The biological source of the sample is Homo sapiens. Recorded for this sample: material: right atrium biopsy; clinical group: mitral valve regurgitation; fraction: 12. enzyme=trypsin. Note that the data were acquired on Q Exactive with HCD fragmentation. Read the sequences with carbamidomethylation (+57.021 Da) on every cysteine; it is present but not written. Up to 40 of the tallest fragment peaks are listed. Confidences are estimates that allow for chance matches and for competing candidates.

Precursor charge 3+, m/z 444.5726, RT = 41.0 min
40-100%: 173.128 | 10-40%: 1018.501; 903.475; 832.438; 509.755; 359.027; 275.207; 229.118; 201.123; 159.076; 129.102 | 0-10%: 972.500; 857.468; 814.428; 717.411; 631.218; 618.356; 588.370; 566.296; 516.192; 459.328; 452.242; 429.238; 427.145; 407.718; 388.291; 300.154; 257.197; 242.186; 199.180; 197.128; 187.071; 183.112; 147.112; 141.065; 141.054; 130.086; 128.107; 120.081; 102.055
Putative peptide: SLLDAS[Formyl]EEAIKK (confidence 0.90)
Elemental formula: C57H98N14O22 | Calculated mass: 1330.6980 Da | Precursor error: -1.5 ppm | Explained intensity: 87% | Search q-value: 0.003 | Observed mass: 1330.696 Da
Ion assignments: imm. E 102.055; y1-H2O 129.102; y1-NH3 130.086; y1 147.112; int. DA-CO 159.076; a2 173.128; b2-H2O 183.112; int. DA 187.071; b2 201.123; int. LD 229.118; int. IK 242.186; y2-H2O 257.197; y2 275.207; int. LDA 300.154; y3 388.291; y7-H2O²⁺ 407.718; y8²⁺ 452.242; y4 459.328; y9²⁺ 509.755; y10²⁺ 566.296; y5 588.370; y6 717.411; y7-H2O 814.428; y7 832.438; y8 903.475; y9 1018.501